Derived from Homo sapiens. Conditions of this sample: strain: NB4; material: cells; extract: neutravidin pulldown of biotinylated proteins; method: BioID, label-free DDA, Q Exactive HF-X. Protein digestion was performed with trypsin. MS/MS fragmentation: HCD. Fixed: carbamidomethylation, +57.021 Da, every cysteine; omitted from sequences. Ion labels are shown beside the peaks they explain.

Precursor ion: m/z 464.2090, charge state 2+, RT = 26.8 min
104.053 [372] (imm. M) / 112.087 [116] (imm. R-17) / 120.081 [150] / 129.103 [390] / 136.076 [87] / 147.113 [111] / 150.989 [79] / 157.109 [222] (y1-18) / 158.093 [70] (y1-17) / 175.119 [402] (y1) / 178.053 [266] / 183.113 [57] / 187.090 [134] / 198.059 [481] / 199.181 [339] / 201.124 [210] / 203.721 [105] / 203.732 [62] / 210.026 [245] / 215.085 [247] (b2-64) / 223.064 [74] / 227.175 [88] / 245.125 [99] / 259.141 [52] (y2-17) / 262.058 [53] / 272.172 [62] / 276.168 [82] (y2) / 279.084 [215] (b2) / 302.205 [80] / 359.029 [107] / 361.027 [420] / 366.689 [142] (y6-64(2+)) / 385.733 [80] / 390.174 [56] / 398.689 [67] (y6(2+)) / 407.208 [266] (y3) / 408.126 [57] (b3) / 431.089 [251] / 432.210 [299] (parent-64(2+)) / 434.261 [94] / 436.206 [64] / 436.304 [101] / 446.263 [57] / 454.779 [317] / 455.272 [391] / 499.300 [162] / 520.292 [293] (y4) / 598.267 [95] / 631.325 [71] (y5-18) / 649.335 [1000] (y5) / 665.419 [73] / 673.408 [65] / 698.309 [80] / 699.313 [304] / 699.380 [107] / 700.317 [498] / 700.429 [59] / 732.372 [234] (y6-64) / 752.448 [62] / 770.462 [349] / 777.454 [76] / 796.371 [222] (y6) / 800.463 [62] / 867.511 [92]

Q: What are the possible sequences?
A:
1. MM(ox)EIMTR, probability 0.99

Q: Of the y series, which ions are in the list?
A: y1, y2, y3, y4, y5 and y6.

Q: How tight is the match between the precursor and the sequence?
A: Calc. m/z 464.2085, error +1.1 ppm.

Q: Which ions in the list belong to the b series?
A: b2 and b3.